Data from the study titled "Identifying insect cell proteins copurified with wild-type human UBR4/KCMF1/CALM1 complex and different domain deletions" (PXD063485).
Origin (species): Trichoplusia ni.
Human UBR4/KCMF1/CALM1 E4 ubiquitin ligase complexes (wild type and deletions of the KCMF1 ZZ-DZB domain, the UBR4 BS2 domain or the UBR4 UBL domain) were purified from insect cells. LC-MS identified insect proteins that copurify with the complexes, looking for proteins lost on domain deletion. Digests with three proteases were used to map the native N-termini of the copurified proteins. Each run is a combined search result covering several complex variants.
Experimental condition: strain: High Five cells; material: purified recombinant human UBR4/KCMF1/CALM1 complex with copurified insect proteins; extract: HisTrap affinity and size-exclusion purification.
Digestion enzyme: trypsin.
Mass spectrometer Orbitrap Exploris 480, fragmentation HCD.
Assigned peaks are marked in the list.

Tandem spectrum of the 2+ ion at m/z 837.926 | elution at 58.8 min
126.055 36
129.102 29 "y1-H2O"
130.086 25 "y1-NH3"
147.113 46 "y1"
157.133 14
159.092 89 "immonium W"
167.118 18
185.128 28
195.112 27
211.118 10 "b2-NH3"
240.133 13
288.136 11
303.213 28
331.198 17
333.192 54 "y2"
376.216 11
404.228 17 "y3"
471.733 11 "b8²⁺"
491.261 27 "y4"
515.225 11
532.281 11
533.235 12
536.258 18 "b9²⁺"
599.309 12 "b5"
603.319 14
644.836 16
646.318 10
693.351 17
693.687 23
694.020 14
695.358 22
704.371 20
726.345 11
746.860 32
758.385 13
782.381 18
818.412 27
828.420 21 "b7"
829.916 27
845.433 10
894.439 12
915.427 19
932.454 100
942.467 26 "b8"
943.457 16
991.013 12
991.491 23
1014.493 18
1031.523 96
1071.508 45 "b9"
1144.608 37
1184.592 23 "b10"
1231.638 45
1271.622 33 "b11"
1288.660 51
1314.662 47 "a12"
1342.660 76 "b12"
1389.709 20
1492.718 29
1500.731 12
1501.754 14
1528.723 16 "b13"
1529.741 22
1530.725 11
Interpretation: ARLEETQNELSAWK - 99%
Modifications: none
Calculated mass: 1673.8373 Da
Intensity explained: 37%
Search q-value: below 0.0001
Protein's organism: Trichoplusia ni